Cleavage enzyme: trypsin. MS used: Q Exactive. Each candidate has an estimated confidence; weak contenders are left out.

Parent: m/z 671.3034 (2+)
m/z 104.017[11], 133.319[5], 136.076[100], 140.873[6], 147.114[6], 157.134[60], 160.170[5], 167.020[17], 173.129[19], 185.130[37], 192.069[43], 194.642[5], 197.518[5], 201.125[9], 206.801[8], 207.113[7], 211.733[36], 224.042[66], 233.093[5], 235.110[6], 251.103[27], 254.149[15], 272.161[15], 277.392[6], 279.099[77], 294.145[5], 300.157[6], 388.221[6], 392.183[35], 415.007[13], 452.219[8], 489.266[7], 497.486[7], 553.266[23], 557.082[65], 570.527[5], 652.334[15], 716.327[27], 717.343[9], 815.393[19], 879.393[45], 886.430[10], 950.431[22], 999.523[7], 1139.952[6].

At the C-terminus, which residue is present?
Residue: lysine (K).

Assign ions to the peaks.
147.114 y1 +K
452.219 y4 +SM[Oxidation]A
553.266 y5 +T
716.327 y6 +Y
879.393 y7 +Y
950.431 y8 +A
279.099 b2 +YD
392.183 b3 +L
201.125 y2-NH3
388.221 y4-CH4SO
489.266 y5-CH4SO
652.334 y6-CH4SO
815.393 y7-CH4SO
886.430 y8-CH4SO
999.523 y9-CH4SO
251.103 a2
157.134 internal LA-CO
185.130 internal LA
207.113 internal AY-CO
235.110 internal AY
300.157 internal DLA
136.076 immonium Y

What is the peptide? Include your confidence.
YDLAYYTSM[Oxidation]AK 99%

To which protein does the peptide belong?
Pyruvate carboxylase (pyc, Q9KWU4), residues 689 to 699.